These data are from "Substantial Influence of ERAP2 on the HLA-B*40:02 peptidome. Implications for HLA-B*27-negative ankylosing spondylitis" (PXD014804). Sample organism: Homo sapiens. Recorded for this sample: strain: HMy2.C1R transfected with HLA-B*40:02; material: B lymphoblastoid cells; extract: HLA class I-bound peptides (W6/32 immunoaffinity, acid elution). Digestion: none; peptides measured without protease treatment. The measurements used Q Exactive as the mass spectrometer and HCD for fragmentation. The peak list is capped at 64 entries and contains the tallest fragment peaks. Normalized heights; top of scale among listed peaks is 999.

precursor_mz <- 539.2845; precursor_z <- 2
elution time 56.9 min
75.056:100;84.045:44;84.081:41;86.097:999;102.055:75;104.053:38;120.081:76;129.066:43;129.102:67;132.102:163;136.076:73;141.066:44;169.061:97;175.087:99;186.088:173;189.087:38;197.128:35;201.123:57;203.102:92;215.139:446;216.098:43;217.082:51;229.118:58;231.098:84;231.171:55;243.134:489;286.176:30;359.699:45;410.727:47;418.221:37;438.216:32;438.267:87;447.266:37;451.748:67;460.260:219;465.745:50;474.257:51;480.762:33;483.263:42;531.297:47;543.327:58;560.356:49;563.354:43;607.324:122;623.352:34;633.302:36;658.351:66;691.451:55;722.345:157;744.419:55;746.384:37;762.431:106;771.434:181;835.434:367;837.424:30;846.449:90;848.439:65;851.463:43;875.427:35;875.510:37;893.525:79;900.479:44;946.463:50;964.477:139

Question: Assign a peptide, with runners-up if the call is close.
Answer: IELDM(ox)RTIA, 0.99

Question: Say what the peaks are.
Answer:
imm. L/I	86.097
b(2)+	243.134
a(2)+	215.139
y(7)+	835.434
y(7)-CH4SO+	771.434
y(6)+	722.345
y(8)+	964.477
y(5)+	607.324
imm. E	102.055
y(6)-CH4SO+	658.351
internal LD	229.118
y(5)-CH4SO+	543.327
internal LD-CO	201.123
y(8)-H2O+	946.463
y(8)-CH4SO+	900.479
imm. E-H2O	84.045
imm. M	104.053
y(7)++	418.221
b(7)+	875.427
b(7)++	438.216
y(3)-H2O+	286.176

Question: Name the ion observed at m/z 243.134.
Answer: Peak at m/z 243.134, assigned b(2)+: the first 2 residues (IE), charge 1+.

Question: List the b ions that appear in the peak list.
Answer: b2 and b7.

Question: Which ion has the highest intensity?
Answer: The identity of the m/z 86.097 peak is imm. L/I: the immonium ion of leucine or isoleucine.

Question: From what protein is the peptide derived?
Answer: Biogenesis of lysosome-related organelles complex 1 subunit 1 (BLOC1S1, P78537), residues 129 to 137.